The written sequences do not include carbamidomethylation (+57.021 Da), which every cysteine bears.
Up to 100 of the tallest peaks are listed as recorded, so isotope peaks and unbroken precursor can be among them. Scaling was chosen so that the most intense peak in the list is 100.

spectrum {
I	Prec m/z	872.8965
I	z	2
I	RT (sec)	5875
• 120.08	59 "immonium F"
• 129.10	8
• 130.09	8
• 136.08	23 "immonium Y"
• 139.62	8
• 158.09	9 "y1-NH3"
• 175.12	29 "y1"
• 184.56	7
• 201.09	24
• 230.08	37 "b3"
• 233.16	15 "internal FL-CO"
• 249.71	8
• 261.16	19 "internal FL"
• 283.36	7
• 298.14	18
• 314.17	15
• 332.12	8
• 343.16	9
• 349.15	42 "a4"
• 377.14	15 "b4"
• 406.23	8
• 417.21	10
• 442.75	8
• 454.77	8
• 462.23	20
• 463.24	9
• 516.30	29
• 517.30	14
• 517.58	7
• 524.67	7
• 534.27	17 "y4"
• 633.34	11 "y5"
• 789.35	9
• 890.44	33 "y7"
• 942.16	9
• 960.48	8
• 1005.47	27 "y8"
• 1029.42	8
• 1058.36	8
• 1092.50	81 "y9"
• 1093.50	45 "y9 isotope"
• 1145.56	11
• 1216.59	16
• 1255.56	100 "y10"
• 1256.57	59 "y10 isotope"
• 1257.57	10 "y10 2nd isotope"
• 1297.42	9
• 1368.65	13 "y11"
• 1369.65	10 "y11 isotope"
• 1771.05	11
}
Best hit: GGDFLYSDQEVEVMR
Est. probability: 99%
Elemental formula: C75H113N19O27S
Calculated mass: 1743.7774 Da
Matched intensity: 67%
Protein: Copper homeostasis protein cutC homolog (cutc, A0A8C4ERN6)
Position in protein: 78-92
Organism: Dicentrarchus labrax
Measured neutral mass: 1743.778 Da
Order not shown by the fragments: G1-D3, Q9-E10, E12-M14

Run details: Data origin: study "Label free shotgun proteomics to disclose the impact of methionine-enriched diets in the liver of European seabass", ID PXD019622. The sample analysed here came from Dicentrarchus labrax. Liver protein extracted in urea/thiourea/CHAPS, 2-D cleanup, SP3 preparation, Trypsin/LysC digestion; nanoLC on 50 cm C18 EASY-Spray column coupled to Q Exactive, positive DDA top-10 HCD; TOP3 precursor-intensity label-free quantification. Sample conditions: material: liver; time: 85 days of feeding. Enzymatic digestion was performed using trypsin. The data come from Q Exactive.